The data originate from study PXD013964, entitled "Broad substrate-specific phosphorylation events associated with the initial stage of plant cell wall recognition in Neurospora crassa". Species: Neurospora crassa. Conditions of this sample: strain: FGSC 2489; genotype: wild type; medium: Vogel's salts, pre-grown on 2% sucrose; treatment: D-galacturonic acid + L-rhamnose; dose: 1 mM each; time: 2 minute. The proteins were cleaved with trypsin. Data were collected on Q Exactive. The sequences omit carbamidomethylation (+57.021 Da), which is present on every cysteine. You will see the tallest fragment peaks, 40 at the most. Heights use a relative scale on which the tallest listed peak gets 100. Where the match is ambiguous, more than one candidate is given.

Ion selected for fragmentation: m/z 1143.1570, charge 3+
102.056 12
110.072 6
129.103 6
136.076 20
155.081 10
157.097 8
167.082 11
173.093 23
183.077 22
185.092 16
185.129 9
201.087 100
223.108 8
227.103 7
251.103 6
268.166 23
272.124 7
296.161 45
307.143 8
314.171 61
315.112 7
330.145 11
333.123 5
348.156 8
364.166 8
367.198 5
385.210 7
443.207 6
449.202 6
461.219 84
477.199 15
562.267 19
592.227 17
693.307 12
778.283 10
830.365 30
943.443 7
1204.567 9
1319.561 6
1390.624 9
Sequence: EALAPSYEDGESTTEEEAQADNFIHMTPGCK (confidence 90%)
Calculated mass: 3426.4504 Da | Precursor error: -0.4 ppm | Matched intensity: 91% | Cleavages seen: 12 of 30 | Species: Neurospora crassa | Residues whose order the peaks leave open: E1-A2, P5-Q19, A20-D21, N22-F23, C30-K31
Fragment annotation:
102.056 12 a1
110.072 6 immonium H
129.103 6 y1-18
136.076 20 immonium Y
155.081 10 int PG
157.097 8 int PS-28
167.082 11 int PS-18
173.093 23 a2
183.077 22 b2-18
185.092 16 int PS
185.129 9 int AL
201.087 100 b2
223.108 8 int SY-28
227.103 7 ?
251.103 6 int SY
268.166 23 ?
272.124 7 ?
296.161 45 b3-18
307.143 8 y2
314.171 61 b3
315.112 7 int PGC
330.145 11 int PSY-18
333.123 5 ?
348.156 8 int PSY
364.166 8 y3
367.198 5 b4-18
385.210 7 b4
443.207 6 y4-18
449.202 6 ?
461.219 84 y4
477.199 15 int PSYE
562.267 19 y5
592.227 17 int PSYED
693.307 12 y6
778.283 10 ?
830.365 30 y7
943.443 7 y8
1204.567 9 y10
1319.561 6 ?
1390.624 9 y12